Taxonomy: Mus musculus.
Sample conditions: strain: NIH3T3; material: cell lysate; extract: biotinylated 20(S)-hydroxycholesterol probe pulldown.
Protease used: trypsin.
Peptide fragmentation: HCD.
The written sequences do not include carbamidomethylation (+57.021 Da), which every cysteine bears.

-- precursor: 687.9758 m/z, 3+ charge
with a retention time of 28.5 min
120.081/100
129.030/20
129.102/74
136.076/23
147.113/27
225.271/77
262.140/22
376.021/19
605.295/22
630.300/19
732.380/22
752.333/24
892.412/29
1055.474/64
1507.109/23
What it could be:
1. FKDDVM(+15.99)PGTYCEIDLDK - 90%
Modified residues: oxidation on M6; Chemical formula: C89H136N20O32S2; Error: -0.7 ppm; Share of listed intensity explained: 72%; Bonds covered: 7 of 16; From protein: Transmembrane 9 superfamily member 3 (Tm9sf3, Q9ET30); Residues the ladder does not order: F1-V5, P7-T9, E12-L15
Peaks accounted for: 147.113 = y1; 262.140 = y2; 732.380 = y6; 892.412 = y7; 1055.474 = y8; 605.295 = b5; 752.333 = b6; 129.102 = y1-H2O; 120.081 = imm. F; 136.076 = imm. Y